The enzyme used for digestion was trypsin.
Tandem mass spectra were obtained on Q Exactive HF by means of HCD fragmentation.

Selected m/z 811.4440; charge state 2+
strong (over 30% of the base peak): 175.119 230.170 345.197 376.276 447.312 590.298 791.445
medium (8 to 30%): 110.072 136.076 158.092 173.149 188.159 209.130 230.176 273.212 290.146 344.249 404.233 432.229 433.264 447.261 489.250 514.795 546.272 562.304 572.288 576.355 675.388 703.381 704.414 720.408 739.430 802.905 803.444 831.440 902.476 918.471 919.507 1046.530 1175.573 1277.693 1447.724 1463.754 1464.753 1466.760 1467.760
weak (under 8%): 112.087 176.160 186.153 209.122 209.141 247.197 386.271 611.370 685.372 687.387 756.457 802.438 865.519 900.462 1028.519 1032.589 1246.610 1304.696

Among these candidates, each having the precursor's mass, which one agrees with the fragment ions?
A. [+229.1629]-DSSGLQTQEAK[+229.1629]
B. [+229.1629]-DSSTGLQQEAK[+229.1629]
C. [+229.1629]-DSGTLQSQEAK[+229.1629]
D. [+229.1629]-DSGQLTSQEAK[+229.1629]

C, sequence [+229.1629]-DSGTLQSQEAK[+229.1629]. In terms of matched b and y ions, the counts are 11 for A, 11 for B, 18 for C and 14 for D.

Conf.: firm
Interpreted peaks:
230.17,cleaved tag
345.20,b1
376.28,y1
404.23,a2
432.23,b2
447.31,y2
489.25,b3
562.30,a4
572.29,b4-18
576.36,y3
590.30,b4
675.39,a5
685.37,b5-18
687.39,y4-17
703.38,b5
704.41,y4
791.45,y5
802.44,precursor-18^2
803.44,a6
831.44,b6
900.46,b7-18
902.48,y6-17
918.47,b7
919.51,y6
1028.52,b8-18
1032.59,y7
1046.53,b8
1175.57,b9
1246.61,b10
1277.69,y10